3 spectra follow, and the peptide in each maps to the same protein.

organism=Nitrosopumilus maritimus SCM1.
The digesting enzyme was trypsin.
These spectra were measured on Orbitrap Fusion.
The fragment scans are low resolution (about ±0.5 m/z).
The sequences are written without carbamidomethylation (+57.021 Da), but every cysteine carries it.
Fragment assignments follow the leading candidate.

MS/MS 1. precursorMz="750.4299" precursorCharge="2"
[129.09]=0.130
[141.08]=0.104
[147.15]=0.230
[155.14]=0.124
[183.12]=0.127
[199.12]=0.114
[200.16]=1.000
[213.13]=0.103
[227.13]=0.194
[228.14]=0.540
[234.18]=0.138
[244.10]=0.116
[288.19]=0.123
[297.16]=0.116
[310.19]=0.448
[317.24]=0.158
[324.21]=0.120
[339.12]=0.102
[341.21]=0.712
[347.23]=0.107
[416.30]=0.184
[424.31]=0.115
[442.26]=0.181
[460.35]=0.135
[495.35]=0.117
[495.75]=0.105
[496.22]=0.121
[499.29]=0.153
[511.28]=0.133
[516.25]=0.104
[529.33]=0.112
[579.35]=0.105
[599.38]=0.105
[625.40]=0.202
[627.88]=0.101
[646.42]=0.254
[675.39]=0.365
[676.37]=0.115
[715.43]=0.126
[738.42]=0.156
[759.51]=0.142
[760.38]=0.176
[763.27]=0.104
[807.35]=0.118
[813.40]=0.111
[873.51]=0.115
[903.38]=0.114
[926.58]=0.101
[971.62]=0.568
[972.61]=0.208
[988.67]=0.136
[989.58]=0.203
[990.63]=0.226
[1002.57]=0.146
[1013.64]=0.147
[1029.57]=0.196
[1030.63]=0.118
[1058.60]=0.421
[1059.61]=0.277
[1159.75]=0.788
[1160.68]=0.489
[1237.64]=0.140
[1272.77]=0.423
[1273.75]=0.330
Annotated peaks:
- 147.15: y1 +K
- 234.18: y2 +S
- 347.23: y3 +L
- 460.35: y4 +L
- 646.42: y5 +W
- 759.51: y6 +I
- 971.62: y8 +PD
- 1058.60: y9 +S
- 1159.75: y10 +T
- 1272.77: y11 +L
- 228.14: b2 +NL
- 341.21: b3 +L
- 442.26: b4 +T
- 529.33: b5 +S
- 129.09: y1-18
- 324.21: b3-17
- 424.31: b4-18
- 511.28: b5-18
- 200.16: a2
- 972.61: y8 iso1
- 1059.61: y9 iso1
- 1160.68: y10 iso1
- 1273.75: y11 iso1
Peptide call: NLLTSPDIWLLSK
Estimated confidence: confident, 99%
Runners-up: none

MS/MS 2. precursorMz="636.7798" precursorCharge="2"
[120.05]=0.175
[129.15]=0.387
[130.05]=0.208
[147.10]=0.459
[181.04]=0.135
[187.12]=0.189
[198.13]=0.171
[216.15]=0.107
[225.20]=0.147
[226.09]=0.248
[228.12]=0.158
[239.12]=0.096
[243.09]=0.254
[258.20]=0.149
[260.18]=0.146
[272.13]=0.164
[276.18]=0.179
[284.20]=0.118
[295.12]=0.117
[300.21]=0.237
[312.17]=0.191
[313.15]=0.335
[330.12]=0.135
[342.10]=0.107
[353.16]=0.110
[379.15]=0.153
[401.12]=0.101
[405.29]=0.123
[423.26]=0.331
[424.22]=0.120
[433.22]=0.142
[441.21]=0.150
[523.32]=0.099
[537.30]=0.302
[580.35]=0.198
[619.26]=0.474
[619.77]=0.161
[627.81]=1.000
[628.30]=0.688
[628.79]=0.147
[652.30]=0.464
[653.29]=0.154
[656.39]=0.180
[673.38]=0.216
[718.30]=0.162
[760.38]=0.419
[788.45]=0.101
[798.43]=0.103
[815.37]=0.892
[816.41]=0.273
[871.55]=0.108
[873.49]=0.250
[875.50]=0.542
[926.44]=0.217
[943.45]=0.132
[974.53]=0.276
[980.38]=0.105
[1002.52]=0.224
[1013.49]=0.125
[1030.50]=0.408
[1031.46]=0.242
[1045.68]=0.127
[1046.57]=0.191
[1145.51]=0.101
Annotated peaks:
- 147.10: y1 +K
- 276.18: y2 +E
- 423.26: y3 +F
- 537.30: y4 +N
- 652.30: y5 +D
- 815.37: y6 +Y
- 943.45: y7 +Q
- 1030.50: y8 +S
- 243.09: b2 +QN
- 330.12: b3 +S
- 129.15: y1-18
- 258.20: y2-18
- 926.44: y7-17
- 225.20: b2-18
- 226.09: b2-17
- 312.17: b3-18
- 313.15: b3-17
- 441.21: b4-17
- 718.30: b6-18
- 980.38: b8-17
- 627.81: parent-18^2
- 120.05: immonium F
- 424.22: y3 iso1
- 653.29: y5 iso1
- 816.41: y6 iso1
- 1031.46: y8 iso1
Peptide call: QNSQYDNFEK
Estimated confidence: confident, 99%
Runners-up: none

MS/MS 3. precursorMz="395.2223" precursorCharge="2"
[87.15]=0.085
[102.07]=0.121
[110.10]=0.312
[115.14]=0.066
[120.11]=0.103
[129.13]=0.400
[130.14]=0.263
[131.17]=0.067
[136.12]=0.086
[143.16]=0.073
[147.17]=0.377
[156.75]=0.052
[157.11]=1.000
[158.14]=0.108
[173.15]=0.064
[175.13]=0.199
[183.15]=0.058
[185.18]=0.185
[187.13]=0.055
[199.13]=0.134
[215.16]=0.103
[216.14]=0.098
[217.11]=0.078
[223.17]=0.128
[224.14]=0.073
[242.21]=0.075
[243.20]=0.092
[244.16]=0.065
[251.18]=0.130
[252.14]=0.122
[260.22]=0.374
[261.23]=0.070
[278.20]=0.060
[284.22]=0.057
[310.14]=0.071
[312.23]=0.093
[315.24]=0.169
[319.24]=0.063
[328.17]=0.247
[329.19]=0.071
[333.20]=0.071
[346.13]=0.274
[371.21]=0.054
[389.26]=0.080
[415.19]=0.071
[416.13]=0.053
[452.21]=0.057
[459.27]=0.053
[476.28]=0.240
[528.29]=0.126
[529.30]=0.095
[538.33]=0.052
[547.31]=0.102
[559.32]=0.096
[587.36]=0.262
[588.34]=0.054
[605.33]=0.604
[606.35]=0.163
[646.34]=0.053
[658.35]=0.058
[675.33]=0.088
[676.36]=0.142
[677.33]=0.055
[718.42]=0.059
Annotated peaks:
- 147.17: y1 +K
- 260.22: y2 +I
- 389.26: y3 +E
- 476.28: y4 +S
- 605.33: y5 +E
- 718.42: y6 +I
- 185.18: b2 +AI
- 129.13: y1-18
- 242.21: y2-18
- 243.20: y2-17
- 371.21: y3-18
- 459.27: y4-17
- 587.36: y5-18
- 157.11: a2
- 606.35: y5 iso1
Peptide call: AIESEIK
Estimated confidence: confident, 99%
Runners-up: none

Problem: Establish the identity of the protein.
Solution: Isoleucine--tRNA ligase (Nmar_1120, A9A4N8).

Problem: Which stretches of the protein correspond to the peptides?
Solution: AIESEIK (11-17), QNSQYDNFEK (663-672), NLLTSPDIWLLSK (683-695).

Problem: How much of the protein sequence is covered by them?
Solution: 30 of 1065 residues; coverage 3%.